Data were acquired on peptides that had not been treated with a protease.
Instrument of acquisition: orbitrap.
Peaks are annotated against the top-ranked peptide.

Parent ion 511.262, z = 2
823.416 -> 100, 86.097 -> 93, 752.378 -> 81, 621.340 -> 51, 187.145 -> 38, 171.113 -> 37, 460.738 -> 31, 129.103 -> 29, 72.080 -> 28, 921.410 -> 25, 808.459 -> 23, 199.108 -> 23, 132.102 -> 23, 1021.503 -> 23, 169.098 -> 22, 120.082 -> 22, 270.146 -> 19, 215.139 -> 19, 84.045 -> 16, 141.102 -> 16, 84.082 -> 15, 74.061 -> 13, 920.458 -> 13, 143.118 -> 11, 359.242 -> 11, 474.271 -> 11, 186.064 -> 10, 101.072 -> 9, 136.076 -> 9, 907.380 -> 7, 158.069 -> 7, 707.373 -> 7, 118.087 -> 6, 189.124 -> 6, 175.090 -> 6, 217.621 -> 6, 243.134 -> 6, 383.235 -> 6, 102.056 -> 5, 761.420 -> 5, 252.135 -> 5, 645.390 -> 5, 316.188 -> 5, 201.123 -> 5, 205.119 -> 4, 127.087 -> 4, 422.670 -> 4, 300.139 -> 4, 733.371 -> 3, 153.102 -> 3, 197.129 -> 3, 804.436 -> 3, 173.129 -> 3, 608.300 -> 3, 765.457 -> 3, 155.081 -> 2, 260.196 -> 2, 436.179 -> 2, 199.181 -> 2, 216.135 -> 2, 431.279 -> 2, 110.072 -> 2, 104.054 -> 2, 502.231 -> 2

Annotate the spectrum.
{"132.102": "y1", "359.242": "y3", "474.271": "y4", "621.340": "y5", "752.378": "y6", "823.416": "y7", "460.738": "y8^2+", "199.108": "b2", "270.146": "b3", "252.135": "b3-18", "74.061": "a1", "171.113": "a2", "141.102": "int. PA-28", "169.098": "int. PA", "300.139": "int. PAM", "86.097": "Imm-L/I", "104.054": "Imm-M", "120.082": "Imm-F"}

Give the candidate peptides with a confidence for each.
TPAMFDRAL
Confidence: 99%

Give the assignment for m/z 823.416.
Peak at m/z 823.416, assigned y7: the last 7 residues (AMFDRAL), charge 1+.

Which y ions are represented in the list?
y1, y3, y4, y5, y6, y7 and y8.

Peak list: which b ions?
b2 and b3.